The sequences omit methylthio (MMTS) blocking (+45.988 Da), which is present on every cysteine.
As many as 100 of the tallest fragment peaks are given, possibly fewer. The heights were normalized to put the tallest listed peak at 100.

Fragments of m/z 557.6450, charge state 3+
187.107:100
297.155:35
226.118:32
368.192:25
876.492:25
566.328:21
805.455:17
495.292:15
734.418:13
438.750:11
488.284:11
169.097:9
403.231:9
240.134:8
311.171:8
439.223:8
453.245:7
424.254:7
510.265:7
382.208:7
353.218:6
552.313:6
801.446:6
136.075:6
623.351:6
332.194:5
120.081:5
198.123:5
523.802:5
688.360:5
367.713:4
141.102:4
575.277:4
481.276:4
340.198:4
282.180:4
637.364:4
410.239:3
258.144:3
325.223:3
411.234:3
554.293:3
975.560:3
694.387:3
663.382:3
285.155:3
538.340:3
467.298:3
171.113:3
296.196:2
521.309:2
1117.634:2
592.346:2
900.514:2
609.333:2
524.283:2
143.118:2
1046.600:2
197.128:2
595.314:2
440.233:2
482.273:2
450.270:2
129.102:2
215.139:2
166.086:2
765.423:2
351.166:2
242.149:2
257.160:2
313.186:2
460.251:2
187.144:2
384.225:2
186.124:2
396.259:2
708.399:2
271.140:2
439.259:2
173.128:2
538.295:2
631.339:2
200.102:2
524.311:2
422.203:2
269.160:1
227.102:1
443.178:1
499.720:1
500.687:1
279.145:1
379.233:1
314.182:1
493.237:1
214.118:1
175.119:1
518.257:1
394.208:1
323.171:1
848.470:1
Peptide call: APAIAAAPAAAVAAPQAAPA
Probability correct: 0.99
Modifications: none | Elemental formula: C75H123N21O22 | Explained intensity: 65% | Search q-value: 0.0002 | Residues whose order the peaks leave open: A1-P2, P15-A17, P19-A20
Peak labels:
141.102 → a2
143.118 → int. AV-CO
169.097 → b2
171.113 → int. AV
187.107 → y2
198.123 → int. PQ-CO
200.102 → int. QA
214.118 → int. AAA
226.118 → int. PQ
240.134 → b3
242.149 → int. AAV
258.144 → y3
271.140 → int. QAA
282.180 → int. PAI
297.155 → int. APQ
311.171 → y4-H2O
313.186 → int. AAAV
325.223 → a4
353.218 → b4
368.192 → int. AAPQ
396.259 → a5
410.239 → int. PAAAV
424.254 → b5
467.298 → a6
481.276 → int. PAAAVA
495.292 → b6
554.293 → y6
566.328 → b7
663.382 → b8
734.418 → b9
805.455 → b10
876.492 → b11
975.560 → b12
1046.600 → b13
1117.634 → b14

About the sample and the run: Sample source (organism): Marchantia polymorpha. Digested with trypsin. Data were collected with HCD fragmentation on Orbitrap Exploris 480.